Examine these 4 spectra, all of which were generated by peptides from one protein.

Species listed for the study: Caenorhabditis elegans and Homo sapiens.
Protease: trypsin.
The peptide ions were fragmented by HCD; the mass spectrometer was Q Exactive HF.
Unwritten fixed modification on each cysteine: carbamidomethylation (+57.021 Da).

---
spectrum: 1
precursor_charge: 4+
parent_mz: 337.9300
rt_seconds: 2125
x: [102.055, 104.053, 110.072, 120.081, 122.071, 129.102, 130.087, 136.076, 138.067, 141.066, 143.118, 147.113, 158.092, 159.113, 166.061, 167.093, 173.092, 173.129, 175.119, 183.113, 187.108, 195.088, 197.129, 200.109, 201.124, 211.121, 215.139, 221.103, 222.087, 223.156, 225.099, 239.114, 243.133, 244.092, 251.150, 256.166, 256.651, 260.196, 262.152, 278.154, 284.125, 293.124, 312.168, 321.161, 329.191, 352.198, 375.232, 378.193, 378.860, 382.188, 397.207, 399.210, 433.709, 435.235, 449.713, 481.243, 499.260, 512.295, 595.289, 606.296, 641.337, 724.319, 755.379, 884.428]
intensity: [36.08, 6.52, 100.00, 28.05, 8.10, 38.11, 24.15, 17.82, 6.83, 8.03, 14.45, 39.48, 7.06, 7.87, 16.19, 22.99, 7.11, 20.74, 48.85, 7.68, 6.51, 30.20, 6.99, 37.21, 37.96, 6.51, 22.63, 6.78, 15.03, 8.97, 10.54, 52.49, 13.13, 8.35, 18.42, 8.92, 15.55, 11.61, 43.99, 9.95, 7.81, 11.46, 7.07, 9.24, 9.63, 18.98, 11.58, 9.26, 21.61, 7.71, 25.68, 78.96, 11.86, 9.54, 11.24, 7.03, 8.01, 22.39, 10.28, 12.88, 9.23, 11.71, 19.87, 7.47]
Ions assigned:
mz,ion
175.12,y1 +R
262.15,y2 +S
399.21,y3 +H
200.11,y3²⁺
512.30,y4 +L
256.65,y4²⁺
641.34,y5 +E
755.38,y6 +N
378.19,y6²⁺
884.43,y7 +E
499.26,y8²⁺ +L
378.86,y9³⁺ +H
215.14,b2 +IT
352.20,b3 +H
158.09,y1-NH3
382.19,y3-NH3
312.17,y5-H2O²⁺
433.71,y7-H2O²⁺
197.13,b2-H2O
211.12,int TH-CO
221.10,int TH-H2O
223.16,int HL-CO
225.10,int HS
239.11,int TH
243.13,int LE
244.09,int EN
251.15,int HL
481.24,int THLE
102.06,imm(E)
110.07,imm(H)
Interpretation: ITHLENELHSR, probability 0.99

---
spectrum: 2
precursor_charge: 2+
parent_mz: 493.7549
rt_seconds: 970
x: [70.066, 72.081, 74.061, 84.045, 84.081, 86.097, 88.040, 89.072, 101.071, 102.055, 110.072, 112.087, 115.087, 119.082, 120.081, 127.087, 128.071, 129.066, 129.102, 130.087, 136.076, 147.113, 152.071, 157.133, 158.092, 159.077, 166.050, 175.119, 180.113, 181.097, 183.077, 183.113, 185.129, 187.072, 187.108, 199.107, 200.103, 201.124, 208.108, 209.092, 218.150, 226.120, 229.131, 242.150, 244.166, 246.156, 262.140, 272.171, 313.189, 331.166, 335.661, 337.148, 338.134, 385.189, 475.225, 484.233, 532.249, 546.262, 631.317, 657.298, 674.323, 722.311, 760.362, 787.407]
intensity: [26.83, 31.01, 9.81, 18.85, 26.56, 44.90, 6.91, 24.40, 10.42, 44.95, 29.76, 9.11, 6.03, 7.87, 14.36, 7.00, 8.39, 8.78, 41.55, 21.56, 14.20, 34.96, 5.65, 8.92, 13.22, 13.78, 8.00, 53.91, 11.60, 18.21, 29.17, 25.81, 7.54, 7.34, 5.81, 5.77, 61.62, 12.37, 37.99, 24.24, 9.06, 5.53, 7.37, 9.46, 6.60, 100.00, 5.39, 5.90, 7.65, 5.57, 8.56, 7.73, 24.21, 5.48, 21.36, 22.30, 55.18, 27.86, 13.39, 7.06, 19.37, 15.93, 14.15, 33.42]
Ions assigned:
mz,ion
175.12,y1 +R
475.23,y4 +AND
546.26,y5 +A
674.32,y6 +Q
787.41,y7 +L
200.10,b2 +AQ
313.19,b3 +L
158.09,y1-NH3
657.30,y6-NH3
183.08,b2-NH3
84.05,imm(Q-NH3)
86.10,imm(L/I)
88.04,imm(D)
101.07,imm(Q)
112.09,imm(R-NH3)
Interpretation: AQLQAANDR, probability 0.99

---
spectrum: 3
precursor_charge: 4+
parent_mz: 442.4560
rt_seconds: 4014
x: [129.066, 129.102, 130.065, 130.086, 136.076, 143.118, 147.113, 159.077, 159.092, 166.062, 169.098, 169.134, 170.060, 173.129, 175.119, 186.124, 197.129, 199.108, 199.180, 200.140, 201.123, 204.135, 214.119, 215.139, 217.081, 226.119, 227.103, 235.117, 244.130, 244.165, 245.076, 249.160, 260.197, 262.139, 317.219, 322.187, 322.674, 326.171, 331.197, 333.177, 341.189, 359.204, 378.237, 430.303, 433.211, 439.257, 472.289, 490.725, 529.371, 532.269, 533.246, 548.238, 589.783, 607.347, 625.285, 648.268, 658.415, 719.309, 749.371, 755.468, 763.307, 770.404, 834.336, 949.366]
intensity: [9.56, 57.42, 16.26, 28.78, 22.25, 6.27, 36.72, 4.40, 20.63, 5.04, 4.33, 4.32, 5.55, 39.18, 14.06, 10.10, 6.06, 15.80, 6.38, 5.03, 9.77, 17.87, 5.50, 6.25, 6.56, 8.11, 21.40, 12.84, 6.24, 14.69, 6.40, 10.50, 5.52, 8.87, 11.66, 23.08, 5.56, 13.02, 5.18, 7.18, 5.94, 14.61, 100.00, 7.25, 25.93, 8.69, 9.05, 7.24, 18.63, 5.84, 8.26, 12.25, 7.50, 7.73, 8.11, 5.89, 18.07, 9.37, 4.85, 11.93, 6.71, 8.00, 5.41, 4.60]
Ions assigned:
mz,ion
147.11,y1 +K
262.14,y2 +D
333.18,y3 +A
433.21,y7²⁺
490.73,y8²⁺ +D
548.24,y9²⁺ +D
763.31,y12²⁺ +DEW
129.10,y1-H2O
130.09,y1-NH3
244.13,y2-H2O
235.12,b4-NH3²⁺
533.25,int DFRN
159.09,imm(W)
Interpretation: IKDEWDDFRNDADK, probability 0.99

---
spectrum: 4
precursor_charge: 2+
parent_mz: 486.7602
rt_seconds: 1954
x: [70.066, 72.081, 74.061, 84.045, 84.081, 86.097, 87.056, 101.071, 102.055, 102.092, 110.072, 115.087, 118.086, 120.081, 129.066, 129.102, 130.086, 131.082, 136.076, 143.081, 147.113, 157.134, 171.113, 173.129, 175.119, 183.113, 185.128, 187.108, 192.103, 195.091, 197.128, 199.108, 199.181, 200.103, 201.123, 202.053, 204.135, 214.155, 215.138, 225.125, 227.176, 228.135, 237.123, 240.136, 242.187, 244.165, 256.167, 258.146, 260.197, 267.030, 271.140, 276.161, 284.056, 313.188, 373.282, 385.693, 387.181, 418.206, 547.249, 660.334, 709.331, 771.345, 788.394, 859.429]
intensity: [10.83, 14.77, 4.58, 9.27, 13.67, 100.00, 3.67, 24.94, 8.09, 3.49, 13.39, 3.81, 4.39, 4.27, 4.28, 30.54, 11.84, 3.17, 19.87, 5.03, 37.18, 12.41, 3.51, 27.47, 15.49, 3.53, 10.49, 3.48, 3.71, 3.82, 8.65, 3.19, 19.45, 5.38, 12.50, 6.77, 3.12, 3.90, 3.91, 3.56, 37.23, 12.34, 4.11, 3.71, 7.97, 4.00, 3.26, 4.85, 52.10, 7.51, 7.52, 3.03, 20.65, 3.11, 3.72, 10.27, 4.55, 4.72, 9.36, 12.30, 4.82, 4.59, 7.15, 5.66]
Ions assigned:
mz,ion
175.12,y1 +R
418.21,y3 +NE
547.25,y4 +E
660.33,y5 +L
788.39,y6 +Q
859.43,y7 +A
185.13,b2 +LA
313.19,b3 +Q
385.69,y6-H2O²⁺
157.13,a2
84.05,imm(E-H2O)
86.10,imm(L/I)
87.06,imm(N)
101.07,imm(Q)
102.06,imm(E)
Interpretation: LAQLENER, probability 0.99

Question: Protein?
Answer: Rootletin-like coiled-coil domain-containing protein (lfi-1, A0A5E4LWV7, Caenorhabditis elegans).